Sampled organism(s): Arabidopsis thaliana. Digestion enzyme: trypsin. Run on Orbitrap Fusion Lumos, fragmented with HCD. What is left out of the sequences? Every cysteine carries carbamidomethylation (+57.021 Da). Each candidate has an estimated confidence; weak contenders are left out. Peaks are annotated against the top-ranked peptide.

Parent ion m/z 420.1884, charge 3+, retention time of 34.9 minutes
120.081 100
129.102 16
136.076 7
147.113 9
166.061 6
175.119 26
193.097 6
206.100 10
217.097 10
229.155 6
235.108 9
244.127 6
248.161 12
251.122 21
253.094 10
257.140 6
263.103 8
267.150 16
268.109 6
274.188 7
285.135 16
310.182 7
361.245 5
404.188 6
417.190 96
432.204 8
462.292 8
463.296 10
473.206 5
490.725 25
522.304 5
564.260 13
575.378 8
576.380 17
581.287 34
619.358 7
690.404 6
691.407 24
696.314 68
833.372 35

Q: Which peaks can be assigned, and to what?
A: y1 175.12 | y2 274.19 | y4 581.29 | y5 696.31 | y6 833.37 | y6^2 417.19 | y7^2 490.73 | y8^2 564.26 | a2 251.12 | internal HD 253.09 | internal FH-CO 257.14 | internal FH 285.14 | internal FFH 432.20 | immonium F 120.08

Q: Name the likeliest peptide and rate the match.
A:
  MFFHDCFVR (prob. 99%)
Likely also present: FDITLTK, charge 2, m/z 419.24; its peaks: y1 147.11 | y2 248.16 | b2 263.10 | y3 361.25 | y4 462.29 | y5 575.38 | y6 690.40